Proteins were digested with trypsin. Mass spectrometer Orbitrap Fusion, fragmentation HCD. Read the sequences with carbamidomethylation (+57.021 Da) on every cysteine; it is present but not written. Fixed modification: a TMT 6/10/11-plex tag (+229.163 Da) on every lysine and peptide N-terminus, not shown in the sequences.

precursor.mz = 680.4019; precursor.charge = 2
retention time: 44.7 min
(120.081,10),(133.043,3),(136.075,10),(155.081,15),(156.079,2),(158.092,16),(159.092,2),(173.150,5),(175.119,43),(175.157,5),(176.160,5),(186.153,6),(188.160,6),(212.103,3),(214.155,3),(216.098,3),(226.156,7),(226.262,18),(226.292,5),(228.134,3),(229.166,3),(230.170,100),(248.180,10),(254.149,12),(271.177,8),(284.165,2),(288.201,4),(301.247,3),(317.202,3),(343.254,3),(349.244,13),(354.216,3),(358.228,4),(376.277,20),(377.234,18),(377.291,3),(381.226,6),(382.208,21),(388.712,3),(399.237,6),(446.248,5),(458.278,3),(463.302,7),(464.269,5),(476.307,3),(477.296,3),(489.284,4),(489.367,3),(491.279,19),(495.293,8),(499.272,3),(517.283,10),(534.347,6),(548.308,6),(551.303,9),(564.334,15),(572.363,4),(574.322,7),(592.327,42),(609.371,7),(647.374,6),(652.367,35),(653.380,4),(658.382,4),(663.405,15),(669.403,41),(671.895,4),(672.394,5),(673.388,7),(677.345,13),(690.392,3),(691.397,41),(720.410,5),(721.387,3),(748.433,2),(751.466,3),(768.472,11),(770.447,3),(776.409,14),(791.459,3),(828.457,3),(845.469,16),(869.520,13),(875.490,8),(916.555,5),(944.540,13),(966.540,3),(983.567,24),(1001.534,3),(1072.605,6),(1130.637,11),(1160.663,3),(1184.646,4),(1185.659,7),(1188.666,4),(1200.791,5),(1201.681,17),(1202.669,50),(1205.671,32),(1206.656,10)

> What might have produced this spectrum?
FNTVPGVQLR
Confidence: 0.99

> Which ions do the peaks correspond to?
m/z 175.119: y1 +R
m/z 288.201: y2 +L
m/z 669.403: y6
m/z 768.472: y7 +V
m/z 869.520: y8 +T
m/z 983.567: y9 +N
m/z 377.234: b1 +F
m/z 491.279: b2 +N
m/z 592.327: b3 +T
m/z 691.397: b4 +V
m/z 845.469: b6 +PG
m/z 944.540: b7 +V
m/z 1072.605: b8 +Q
m/z 158.092: y1-NH3
m/z 271.177: y2-NH3
m/z 399.237: y3-NH3
m/z 966.540: y9-NH3
m/z 574.322: b3-H2O
m/z 673.388: b4-H2O
m/z 770.447: b5-H2O
m/z 349.244: a1
m/z 564.334: a3
m/z 663.405: a4
m/z 155.081: internal PG
m/z 216.098: internal NT
m/z 228.134: internal VQ
m/z 254.149: internal VPG
m/z 382.208: internal PGVQ
m/z 495.293: internal PGVQL
m/z 120.081: F immonium
m/z 230.170: cleaved tag